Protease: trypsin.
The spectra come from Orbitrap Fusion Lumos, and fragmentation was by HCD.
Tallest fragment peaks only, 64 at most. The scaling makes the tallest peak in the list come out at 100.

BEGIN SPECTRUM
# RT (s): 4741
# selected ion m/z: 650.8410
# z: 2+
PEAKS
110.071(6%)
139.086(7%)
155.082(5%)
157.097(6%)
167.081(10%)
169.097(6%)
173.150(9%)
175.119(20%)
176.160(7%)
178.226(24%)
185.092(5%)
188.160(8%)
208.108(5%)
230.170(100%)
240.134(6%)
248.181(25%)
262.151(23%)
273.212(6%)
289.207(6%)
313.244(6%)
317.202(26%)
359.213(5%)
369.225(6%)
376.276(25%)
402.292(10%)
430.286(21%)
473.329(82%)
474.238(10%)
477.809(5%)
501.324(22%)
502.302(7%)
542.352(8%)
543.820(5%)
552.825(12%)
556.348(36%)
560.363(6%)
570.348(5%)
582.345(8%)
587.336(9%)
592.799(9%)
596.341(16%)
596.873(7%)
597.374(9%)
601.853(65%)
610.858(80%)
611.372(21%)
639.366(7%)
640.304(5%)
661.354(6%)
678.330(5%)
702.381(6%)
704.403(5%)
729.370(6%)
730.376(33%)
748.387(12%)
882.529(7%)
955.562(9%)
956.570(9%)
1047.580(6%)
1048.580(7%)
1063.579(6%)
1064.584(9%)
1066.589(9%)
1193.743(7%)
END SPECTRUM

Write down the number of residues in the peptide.
7 residues long.

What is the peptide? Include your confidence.
(+229.16)-SIAC(+57.02)S(+79.97)PK(+229.16)
Estimated probability: 99%
Runners-up: nothing close

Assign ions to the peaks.
230.170: whole tag, 473.329: y2, 601.853: precursor-H3PO4^2, 730.376: b5-H3PO4, 317.202: b1, 376.276: y1, 501.324: b3, 430.286: b2, 402.292: a2, 542.352: y3-H3PO4, 661.354: b4, 289.207: a1, 702.381: y4-H3PO4

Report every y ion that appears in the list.
y1 and y2.

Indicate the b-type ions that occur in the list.
b1, b2, b3 and b4.

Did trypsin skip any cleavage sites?
None.